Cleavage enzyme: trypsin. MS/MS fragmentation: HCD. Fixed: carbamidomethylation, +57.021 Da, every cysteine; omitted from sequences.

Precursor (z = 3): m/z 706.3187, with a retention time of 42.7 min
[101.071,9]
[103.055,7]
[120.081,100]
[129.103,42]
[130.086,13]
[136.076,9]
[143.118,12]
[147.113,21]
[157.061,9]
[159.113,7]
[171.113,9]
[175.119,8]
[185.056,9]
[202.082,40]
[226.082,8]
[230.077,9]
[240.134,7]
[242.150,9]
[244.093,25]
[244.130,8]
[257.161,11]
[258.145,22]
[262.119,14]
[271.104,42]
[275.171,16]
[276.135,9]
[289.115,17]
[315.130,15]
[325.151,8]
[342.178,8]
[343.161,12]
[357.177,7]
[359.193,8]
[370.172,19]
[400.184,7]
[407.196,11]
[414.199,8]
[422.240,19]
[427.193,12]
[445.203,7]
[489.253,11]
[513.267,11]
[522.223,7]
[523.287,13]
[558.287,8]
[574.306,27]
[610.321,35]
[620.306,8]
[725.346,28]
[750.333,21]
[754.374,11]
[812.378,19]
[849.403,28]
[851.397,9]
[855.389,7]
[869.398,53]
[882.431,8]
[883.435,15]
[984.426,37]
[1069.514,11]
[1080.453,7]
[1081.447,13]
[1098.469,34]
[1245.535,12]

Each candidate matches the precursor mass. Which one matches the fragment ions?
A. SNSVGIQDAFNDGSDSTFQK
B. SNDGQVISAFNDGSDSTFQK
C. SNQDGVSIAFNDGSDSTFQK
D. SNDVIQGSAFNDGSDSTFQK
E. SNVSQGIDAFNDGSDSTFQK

A, peptide SNSVGIQDAFNDGSDSTFQK.

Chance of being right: 99%
Annotated peaks: 147.113 is y1+, 275.171 is y2+, 422.240 is y3+, 523.287 is y4+, 610.321 is y5+, 725.346 is y6+, 812.378 is y7+, 869.398 is y8+, 984.426 is y9+, 1098.469 is y10+, 1245.535 is y11+, 202.082 is b2+, 289.115 is b3+, 445.203 is b5+, 558.287 is b6+, 129.103 is y1-H2O+, 130.086 is y1-NH3+, 257.161 is y2-H2O+, 258.145 is y2-NH3+, 851.397 is y8-H2O+, 1080.453 is y10-H2O+, 1081.447 is y10-NH3+, 185.056 is b2-NH3+, 271.104 is b3-H2O+, 370.172 is b4-H2O+, 427.193 is b5-H2O+, 855.389 is b9-NH3+, 143.118 is int. GI-CO, 171.113 is int. GI, 230.077 is int. ND, 242.150 is int. IQ, 244.093 is int. QD, 244.130 is int. SVG, 262.119 is int. FN, 276.135 is int. FQ, 315.130 is int. QDA, 357.177 is int. IQD, 414.199 is int. GIQD, 101.071 is imm Q, 120.081 is imm F